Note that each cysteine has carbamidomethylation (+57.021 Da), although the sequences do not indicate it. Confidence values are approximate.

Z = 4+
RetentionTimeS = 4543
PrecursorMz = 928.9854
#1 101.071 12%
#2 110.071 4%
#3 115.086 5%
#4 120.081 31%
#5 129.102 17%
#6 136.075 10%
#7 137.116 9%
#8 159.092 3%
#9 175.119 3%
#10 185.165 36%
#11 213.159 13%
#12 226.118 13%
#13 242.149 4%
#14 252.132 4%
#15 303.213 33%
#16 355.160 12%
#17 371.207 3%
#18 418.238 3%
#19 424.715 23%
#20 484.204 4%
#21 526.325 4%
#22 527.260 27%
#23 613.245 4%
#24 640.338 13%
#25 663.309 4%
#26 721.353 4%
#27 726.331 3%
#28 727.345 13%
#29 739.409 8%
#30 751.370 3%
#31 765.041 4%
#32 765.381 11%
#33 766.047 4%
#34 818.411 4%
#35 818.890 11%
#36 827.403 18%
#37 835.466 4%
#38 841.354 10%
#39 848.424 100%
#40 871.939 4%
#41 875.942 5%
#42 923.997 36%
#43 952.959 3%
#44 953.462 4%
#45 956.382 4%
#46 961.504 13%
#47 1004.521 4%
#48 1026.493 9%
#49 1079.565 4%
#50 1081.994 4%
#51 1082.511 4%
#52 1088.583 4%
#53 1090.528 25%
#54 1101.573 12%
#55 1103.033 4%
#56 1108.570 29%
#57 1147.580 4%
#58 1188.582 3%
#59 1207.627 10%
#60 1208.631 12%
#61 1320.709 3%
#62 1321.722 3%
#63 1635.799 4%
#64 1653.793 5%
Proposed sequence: LVPQEEELDDQKIQVTPPGFQLVFLPFADDKR picked at isotope +1 [80%]
Peak annotations: 175.119 -> y_1 | 303.213 -> y_2 | 418.238 -> y_3 | 751.370 -> y_6 | 848.424 -> y_7 | 424.715 -> y_7²⁺ | 961.504 -> y_8 | 1108.570 -> y_9 | 1207.627 -> y_10 | 1320.709 -> y_11 | 923.997 -> y_16²⁺ | 213.159 -> b_2 | 1079.565 -> y_19-NH3²⁺ | 185.165 -> a_2 | 226.118 -> int(PQ) | 242.149 -> int(IQ) | 252.132 -> int(PPG) | 355.160 -> int(PQE) | 484.204 -> int(PQEE) | 527.260 -> int(PPGFQ) | 613.245 -> int(PQEEE) | 726.331 -> int(PQEEEL) | 101.071 -> Imm-Q | 120.081 -> Imm-F | 1208.631 -> y_10+i | 1321.722 -> y_11+i

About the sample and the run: Organism: Homo sapiens. Conditions of this sample: material: cell lysate; method: SILAC, Q Exactive; silac pair: MCF-10A vs MCF-7. Fragmentation technique: HCD.